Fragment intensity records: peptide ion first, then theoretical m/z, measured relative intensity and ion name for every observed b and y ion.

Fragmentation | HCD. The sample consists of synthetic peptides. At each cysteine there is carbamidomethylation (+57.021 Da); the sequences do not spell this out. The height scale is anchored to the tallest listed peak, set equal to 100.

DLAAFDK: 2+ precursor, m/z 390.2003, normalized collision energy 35
147.113 70 y1
229.118 49 b2
262.140 100 y2
300.155 4 b3
409.208 69 y3
480.245 46 y4
551.282 93 y5

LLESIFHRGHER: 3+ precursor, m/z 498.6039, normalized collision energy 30
175.119 6 y1
227.175 8 b2
356.218 1 b3
396.205 2 y6^2
469.739 4 y7^2
526.281 4 y8^2
569.797 29 y9^2
634.318 100 y10^2
690.860 36 y11^2

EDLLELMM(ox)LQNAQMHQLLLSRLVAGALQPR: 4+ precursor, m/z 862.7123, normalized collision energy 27
175.119 1 y1
245.077 28 b2
272.172 2 y2
356.709 1 y7^2
358.161 57 b3
400.230 1 y3
471.245 21 b4
513.314 1 y4
540.835 1 y10^2
584.352 5 y5
591.360 2 y16^3
600.288 26 b5
635.040 1 y17^3
640.893 5 y12^2
641.373 4 y6
677.726 5 y18^3
697.436 5 y13^2
701.405 6 y19^3
712.410 3 y7
713.372 18 b6
739.420 14 y20^3
753.978 3 y14^2
782.106 21 y21^3
818.007 3 y15^2
819.801 20 y22^3
844.412 6 b7
868.812 52 y23^3
886.536 3 y16^2
912.492 75 y24^3
912.813 100 b23^3
950.187 52 y25^3
952.057 2 y17^2
991.448 2 b8
993.201 43 y26^3
1016.086 3 y18^2
1030.896 16 y27^3
1051.604 2 y19^2
1104.531 2 b9
1108.626 5 y20^2
1172.655 3 y21^2
1229.197 2 y22^2

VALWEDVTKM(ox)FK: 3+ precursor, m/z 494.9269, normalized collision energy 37
147.113 41 y1
171.113 100 b2
284.197 8 b3
294.181 24 y2
385.217 6 y6^2
441.217 59 y3
442.731 9 y7^2
507.252 15 y8^2
569.312 29 y4
600.292 39 y9^2
656.834 10 y10^2
670.359 47 y5
692.352 7 y11^2
769.428 29 y6
884.455 60 y7
1013.497 65 y8
1199.577 13 y9

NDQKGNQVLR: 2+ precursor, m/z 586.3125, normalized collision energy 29
175.119 29 y1
230.077 20 b2
288.203 12 y2
358.136 20 b3
387.271 9 y3
407.748 11 y7^2
471.778 34 y8^2
515.330 3 y4
529.291 18 y9^2
629.373 11 y5
686.394 100 y6
814.489 37 y7
997.506 3 b9

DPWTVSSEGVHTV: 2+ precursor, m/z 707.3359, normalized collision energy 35
110.071 63 imm H
118.086 4 y1
213.087 71 b2
219.134 15 y2
356.193 100 y3
399.166 42 b3
455.261 5 y4
500.214 29 b4
512.283 21 y5
598.273 4 b11^2
599.282 3 b5
641.325 10 y6
649.822 2 y12^2
686.314 2 b6
728.357 16 y7
815.389 46 y8
914.458 28 y9
1015.505 33 y10
1201.585 7 y11

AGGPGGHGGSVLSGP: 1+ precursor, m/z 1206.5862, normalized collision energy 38
116.071 4 y1
283.140 7 b4
397.183 15 b6
534.242 100 b7
591.263 42 b8
648.285 42 b9
735.317 83 b10
810.410 11 y9
834.385 35 b11
947.469 15 b12

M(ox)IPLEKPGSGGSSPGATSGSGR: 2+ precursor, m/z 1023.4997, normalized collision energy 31
261.127 6 b2
358.180 3 b3
463.226 3 y5
471.264 4 b4
564.274 3 y6
600.306 6 b5
659.803 5 y16^2
723.850 16 y17^2
788.372 4 y18^2
789.385 8 y9
876.417 2 y10
893.440 73 y20^2
1020.470 3 y12
1077.492 4 y13
1164.524 2 y14
1221.545 6 y15
1318.598 100 y16
1446.693 11 y17
1575.736 4 y18
1785.873 9 y20

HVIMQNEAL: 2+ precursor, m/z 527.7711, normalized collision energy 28
132.102 44 y1
203.139 52 y2
237.135 17 b2
305.163 16 b5^2
350.219 28 b3
362.184 34 b6^2
426.705 64 b7^2
446.225 3 y4
462.224 4 b8^2
481.259 56 b4
609.318 85 b5
723.361 88 b6
852.403 100 b7
923.440 41 b8

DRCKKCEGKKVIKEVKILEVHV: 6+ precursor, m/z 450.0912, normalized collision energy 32
118.086 55 y1
255.145 100 y2
272.135 9 b2
298.674 7 y5^2
344.682 21 b5^2
354.214 33 y3
355.216 7 y6^2
388.187 10 b9^3
419.263 12 y7^2
424.697 9 b6^2
430.885 33 b10^3
463.908 35 b11^3
468.797 8 y8^2
483.256 48 y4
489.218 26 b7^2
501.603 31 b12^3
517.729 8 b8^2
533.319 9 y9^2
544.301 22 b13^3
560.261 15 b4
581.776 26 b9^2
587.315 21 b14^3
596.340 43 y5
620.338 23 b15^3
645.824 14 b10^2
663.036 18 b16^3
688.356 8 b5
695.358 17 b11^2
700.731 12 b17^3
709.424 13 y6
738.426 9 b18^3
751.900 8 b12^2
781.440 8 b19^3
837.519 4 y7
880.469 4 b14^2
930.003 5 b15^2

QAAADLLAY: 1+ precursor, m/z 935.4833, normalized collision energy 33
182.081 3 y1
200.103 64 b2
271.140 74 b3
342.177 21 b4
366.202 4 y3
457.204 87 b5
570.288 100 b6
594.313 6 y5
665.350 38 y6
683.372 45 b7
736.388 19 y7
754.409 13 b8

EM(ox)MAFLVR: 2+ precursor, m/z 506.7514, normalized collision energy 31
175.119 21 y1
274.187 17 y2
277.085 14 b2
387.271 36 y3
408.126 2 b3
442.230 1 y7^2
479.163 1 b4
534.340 69 y4
605.377 69 y5
736.417 100 y6
883.453 1 y7

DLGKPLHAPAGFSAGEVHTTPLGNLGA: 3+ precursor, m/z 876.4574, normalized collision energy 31
147.076 31 y2
229.118 23 b2
260.160 28 y3
286.140 7 b3
374.203 2 y4
381.219 24 b7^2
414.235 7 b4
416.737 27 b8^2
431.225 3 y5
500.782 13 b10^2
511.287 4 b5
529.293 10 b11^2
544.309 3 y6
602.827 10 b12^2
641.362 23 y7
681.862 8 b14^2
710.373 8 b15^2
742.409 3 y8
761.430 41 b7
774.894 12 b16^2
824.428 8 b17^2
832.468 100 b8
892.958 22 b18^2
943.481 16 b19^2
980.516 12 y10
994.005 37 b20^2
1000.557 4 b10
1042.532 4 b21^2
1057.579 7 b11
1079.584 2 y11
1099.074 17 b22^2
1127.584 32 b23^2
1171.616 4 y24^2
1184.606 70 b24^2
1204.647 10 b12
1265.648 6 y13
1291.679 2 b13
1336.686 2 y14
1362.716 3 b14
1419.738 2 b15
1423.718 4 y15
1548.781 8 b16
1647.849 10 b17